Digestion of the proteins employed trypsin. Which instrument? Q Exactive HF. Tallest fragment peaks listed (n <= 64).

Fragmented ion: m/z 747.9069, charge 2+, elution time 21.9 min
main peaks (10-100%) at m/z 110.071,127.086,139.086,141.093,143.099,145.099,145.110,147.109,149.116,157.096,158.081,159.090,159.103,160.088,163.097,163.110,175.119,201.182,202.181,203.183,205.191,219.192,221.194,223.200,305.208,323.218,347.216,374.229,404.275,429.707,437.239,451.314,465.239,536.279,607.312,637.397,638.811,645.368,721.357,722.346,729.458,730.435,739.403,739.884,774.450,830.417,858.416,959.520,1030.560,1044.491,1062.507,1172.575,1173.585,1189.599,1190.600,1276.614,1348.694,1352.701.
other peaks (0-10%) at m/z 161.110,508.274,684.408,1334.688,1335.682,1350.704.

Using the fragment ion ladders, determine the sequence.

From precursor m/z 747.9069 and charge 2+, the neutral mass comes to 1493.799 Da.

y series, read from the C-terminus, beginning at water plus a proton (19.018):
y1 451.314: +432.296 = K(+304.21)
y2 637.397: +186.083 = W
y3 774.450: +137.053 = H
y5 959.520: +185.070 = tentatively A + N, or G + Q, order unknown
y6 1030.560: +71.040 = A
Step from the last y ion to MH+: 464.25 = C(+57.02) with the terminal +304.21

b series | from N-terminus | start H+ (1.007):
b1 465.239: +464.232 = C(+57.02) with the terminal +304.21
b2 536.279: +71.040 = A
b3 607.312: +71.033 = A
b4 721.357: +114.045 = N
b5 858.416: +137.059 = H
b6 1044.491: +186.075 = W
Step from the last b ion to MH+ less water: 432.30 = K(+304.21)

Sequence matched: [iTRAQ8plex]-C[Carbamidomethyl]AANHWK[iTRAQ8plex] (theoretical mass 1493.802 Da).

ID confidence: 0.99
Fragment annotation: y1 (451.314), b5 (858.416), imm(H) (110.071), b4 (721.357), tag ion (305.208), y2 (637.397), b1 (465.239), b3 (607.312), b2 (536.279), y3 (774.450), p-NH3²⁺ (739.403), a5 (830.417), y6 (1030.560), y5 (959.520), imm(W) (159.090), b5²⁺ (429.707), b6 (1044.491), a1 (437.239), a2 (508.274)